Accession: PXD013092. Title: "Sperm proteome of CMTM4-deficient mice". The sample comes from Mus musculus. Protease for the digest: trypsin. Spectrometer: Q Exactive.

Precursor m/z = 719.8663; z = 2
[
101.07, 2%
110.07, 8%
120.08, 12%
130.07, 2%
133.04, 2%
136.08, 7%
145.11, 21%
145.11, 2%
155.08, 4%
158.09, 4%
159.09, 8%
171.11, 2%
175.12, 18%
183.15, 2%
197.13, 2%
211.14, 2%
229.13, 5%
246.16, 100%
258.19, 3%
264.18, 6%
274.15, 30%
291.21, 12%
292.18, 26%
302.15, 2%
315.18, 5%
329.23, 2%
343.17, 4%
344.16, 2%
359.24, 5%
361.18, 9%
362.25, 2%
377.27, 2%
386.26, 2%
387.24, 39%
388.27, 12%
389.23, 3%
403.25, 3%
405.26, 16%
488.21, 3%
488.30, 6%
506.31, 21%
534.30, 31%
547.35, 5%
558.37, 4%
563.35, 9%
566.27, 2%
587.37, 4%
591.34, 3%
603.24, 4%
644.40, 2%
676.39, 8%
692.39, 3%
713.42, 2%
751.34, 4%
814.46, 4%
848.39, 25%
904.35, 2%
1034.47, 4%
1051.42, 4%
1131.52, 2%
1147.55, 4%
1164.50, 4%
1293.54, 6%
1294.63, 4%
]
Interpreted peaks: 120.08 imm F, 145.11 intact tag, 155.08 internal PG, 158.09 y1-NH3, 159.09 imm W, 175.12 y1, 229.13 y2-NH3, 246.16 y2, 264.18 a1, 292.18 b1, 302.15 internal PGF, 343.17 y3-H2O, 344.16 y3-NH3, 361.18 y3, 377.27 a2, 405.26 b2, 488.21 internal PGFGE, 563.35 a3, 591.34 b3, 603.24 internal PGFGEN[Deamidated], 751.34 y7, 848.39 y8, 1034.47 y9, 1147.55 y10
Possible identities:
  [iTRAQ4plex]-FLWPGFGEN[Deamidated]AR: 99%
PTMs: an iTRAQ 4-plex tag on the N-terminus and deamidation on N9 | Elemental formula: C66[13C]3H95N16[15N]O17 | Theoretical neutral mass: 1437.7163 Da | Explained intensity: 52% | Bonds covered: 7 of 10 | Residues the ladder does not order: G5-E8